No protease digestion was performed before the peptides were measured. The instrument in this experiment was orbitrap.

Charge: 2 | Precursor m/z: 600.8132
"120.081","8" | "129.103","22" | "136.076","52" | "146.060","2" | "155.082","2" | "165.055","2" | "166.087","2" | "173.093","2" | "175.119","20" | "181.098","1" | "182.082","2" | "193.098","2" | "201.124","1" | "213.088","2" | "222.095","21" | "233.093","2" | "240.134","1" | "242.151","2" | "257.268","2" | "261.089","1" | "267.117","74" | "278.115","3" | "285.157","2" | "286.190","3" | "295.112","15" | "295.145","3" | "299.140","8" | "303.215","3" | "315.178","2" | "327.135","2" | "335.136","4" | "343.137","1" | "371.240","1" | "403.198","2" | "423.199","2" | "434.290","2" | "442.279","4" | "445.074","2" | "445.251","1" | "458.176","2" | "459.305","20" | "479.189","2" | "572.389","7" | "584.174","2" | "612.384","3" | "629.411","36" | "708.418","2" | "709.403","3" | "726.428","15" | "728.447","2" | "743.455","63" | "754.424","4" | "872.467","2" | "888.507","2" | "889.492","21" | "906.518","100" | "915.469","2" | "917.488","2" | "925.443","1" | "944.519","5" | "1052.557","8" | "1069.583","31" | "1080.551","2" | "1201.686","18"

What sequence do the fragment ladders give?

With m/z 600.8132 and charge 2+, the precursor has a neutral mass of 1199.612 Da.

The y-ion series, read from the C-terminus, with a start of 19.018 (water plus a proton):
y1 175.119: +156.101 = R
y2 303.215: +128.096 = K
y? 459.305: +156.090 = a gap that may be R, or G + V (this step gives no order)
y? 572.389: +113.084 = L/I
y? 629.411: +57.022 = G
y? 743.455: +114.044 = N
y? 906.518: +163.063 = Y
y? 1069.583: +163.065 = Y
Between the last y ion and the whole peptide (MH+): 131.04 = M

The b series goes from the N-terminus, and its starting value is a proton (1.007):
b2 295.112: +294.105 = a gap that may be F + M(+15.99), or M + Y (this step gives no order)
b3 458.176: +163.064 = Y

What the steps support is MYYNGL(156.090 Da)KR; they leave the rest open. Leu and Ile weigh the same, so both are written L.

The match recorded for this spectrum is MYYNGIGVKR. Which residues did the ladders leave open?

156.090 Da is GV, whose residues add up to 156.090.
Total: 1199.612 Da calculated, 1199.612 Da from the precursor.

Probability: 0.99
Labelled peaks: 175.119: y1 | 303.215: y2 | 459.305: y4 | 572.389: y5 | 629.411: y6 | 743.455: y7 | 906.518: y8 | 1069.583: y9 | 295.112: b2 | 458.176: b3 | 286.190: y2-NH3 | 442.279: y4-NH3 | 612.384: y6-NH3 | 726.428: y7-NH3 | 889.492: y8-NH3 | 445.251: y8-NH3 2+ | 1052.557: y9-NH3 | 267.117: a2 | 278.115: internal-YN | 285.157: internal-NGI | 299.140: internal-YY-CO | 327.135: internal-YY | 335.136: internal-YNG | 136.076: imm Y